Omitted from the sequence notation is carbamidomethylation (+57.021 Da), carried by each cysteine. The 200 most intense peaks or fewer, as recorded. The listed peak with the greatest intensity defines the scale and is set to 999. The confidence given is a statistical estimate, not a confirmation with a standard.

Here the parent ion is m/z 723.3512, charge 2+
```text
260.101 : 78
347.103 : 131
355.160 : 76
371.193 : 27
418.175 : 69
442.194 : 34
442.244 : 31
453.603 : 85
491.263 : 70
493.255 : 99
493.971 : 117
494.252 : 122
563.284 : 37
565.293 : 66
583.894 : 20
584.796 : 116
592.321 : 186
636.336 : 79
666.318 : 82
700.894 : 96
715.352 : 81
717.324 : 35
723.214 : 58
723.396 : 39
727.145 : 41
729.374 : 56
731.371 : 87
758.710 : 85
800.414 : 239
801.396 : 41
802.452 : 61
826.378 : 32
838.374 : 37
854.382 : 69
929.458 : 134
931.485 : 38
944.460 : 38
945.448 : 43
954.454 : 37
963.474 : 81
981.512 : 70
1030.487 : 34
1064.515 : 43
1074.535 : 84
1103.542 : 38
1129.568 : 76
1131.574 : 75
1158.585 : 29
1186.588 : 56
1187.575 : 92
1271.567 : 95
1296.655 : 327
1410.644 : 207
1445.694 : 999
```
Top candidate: MQGSLEAHVNGFR
Match confidence: 99%
Modifications: none | Formula: C61H96N20O19S | Cleavages seen: 8 of 12 | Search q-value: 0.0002 | Observed mass: 1444.688 Da
Ion assignments:
  493.255 y4
  592.321 y5
  729.374 y6
  800.414 y7
  929.458 y8
  1129.568 y10
  565.293 y10++
  1186.588 y11
  260.101 b2
  717.324 b7
  854.382 b8
  1271.567 b12
  584.796 y11-H2O++
  1296.655 y12-H2O
  1445.694 prec

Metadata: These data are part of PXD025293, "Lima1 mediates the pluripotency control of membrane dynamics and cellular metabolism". Derived from Mus musculus. The protein sample was treated with trypsin for digestion. Recorded on timsTOF Pro. These are deconvoluted peaks, so an ion of higher charge, the precursor included, can appear at its 1+ m/z.